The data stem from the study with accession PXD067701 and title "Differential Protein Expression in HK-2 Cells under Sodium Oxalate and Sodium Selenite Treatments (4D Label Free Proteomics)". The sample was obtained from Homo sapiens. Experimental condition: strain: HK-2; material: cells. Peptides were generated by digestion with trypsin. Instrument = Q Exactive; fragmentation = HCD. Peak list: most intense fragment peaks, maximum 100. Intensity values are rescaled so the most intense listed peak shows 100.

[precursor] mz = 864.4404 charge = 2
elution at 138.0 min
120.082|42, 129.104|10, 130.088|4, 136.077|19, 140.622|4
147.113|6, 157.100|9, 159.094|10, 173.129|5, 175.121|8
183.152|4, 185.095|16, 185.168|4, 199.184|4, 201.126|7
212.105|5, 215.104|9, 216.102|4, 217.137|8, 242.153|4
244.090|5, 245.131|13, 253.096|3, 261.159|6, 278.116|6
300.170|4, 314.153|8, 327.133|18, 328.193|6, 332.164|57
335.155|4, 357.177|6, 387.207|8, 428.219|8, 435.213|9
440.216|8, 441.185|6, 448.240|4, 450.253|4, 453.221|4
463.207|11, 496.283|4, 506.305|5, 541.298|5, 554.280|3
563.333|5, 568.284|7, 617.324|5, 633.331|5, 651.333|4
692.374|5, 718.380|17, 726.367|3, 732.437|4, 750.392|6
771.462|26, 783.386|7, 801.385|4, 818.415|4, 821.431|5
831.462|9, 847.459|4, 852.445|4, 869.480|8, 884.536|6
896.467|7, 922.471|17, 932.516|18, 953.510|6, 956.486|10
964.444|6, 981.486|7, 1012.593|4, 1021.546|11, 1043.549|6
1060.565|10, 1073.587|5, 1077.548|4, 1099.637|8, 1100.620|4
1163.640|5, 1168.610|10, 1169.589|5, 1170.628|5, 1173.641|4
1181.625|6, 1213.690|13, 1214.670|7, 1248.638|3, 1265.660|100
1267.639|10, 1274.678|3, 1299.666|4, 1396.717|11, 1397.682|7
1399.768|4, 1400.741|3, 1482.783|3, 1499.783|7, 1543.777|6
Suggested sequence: SPFMPFVTEELFQR, high
Modifications: none
Molecular formula: C81H118N18O22S
Share of listed intensity explained: 40%
Cleavages seen: 11 of 13
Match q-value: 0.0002
Protein: Valine--tRNA ligase (VARS1, P26640)
Position in protein: 1061-1074
Taxon: Homo sapiens
Precursor neutral mass: 1726.866 Da
Peptide ends: one end was not made by the enzyme
Order not fixed by the main ion series: S1-P2, F12-Q13
Peak identities: y(1) (175.121), y(3) (450.253), y(4) (563.333), y(5) (692.374), y(6) (821.431), y(7) (922.471), y(8) (1021.546), y(9) (1168.610), y(10) (1265.660), y(10)++ (633.331), y(11) (1396.717), y(12) (1543.777), b(2) (185.095), b(3) (332.164), b(4) (463.207), y(7)-NH3++ (453.221), y(10)-NH3 (1248.638), b(3)-H2O (314.153), a(2) (157.100), a(4) (435.213), imm(F) (120.082)